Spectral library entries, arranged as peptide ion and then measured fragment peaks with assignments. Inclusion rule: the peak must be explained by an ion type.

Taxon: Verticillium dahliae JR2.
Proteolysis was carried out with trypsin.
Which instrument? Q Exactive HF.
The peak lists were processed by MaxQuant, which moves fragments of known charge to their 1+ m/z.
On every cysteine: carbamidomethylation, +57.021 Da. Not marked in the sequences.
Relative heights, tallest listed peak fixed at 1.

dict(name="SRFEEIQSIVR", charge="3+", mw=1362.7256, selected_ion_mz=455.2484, mz_array=[101.072, 102.055, 120.081, 158.092, 173.129, 175.119, 185.165, 201.124, 213.159, 227.114, 244.140, 257.162, 274.188, 277.119, 325.151, 387.273, 391.207, 449.248, 474.304, 492.257, 520.251, 584.353, 585.339, 602.363, 621.302, 631.285, 649.295, 734.385, 762.379], intensity_array=[0.112, 0.067, 0.199, 0.049, 0.082, 0.259, 0.052, 0.084, 0.012, 0.066, 0.057, 0.082, 0.142, 0.018, 0.016, 0.118, 0.033, 0.012, 0.687, 0.039, 0.218, 0.160, 0.238, 0.384, 0.185, 0.020, 1.000, 0.076, 0.155], label=["immonium Q", "immonium E", "immonium F", "y1-NH3", "internal-SI-CO", "y1", "internal-IV-CO", "internal-SI", "internal-IV", "b2-NH3", "b2", "y2-NH3", "y2", "internal-FE", "b5²⁺", "y3", "b3", "precursor-H2O³⁺", "y4", "a4", "b4", "y5-H2O", "y5-NH3", "y5", "a5", "b5-H2O", "b5", "a6", "b6"])
P(correct): 0.99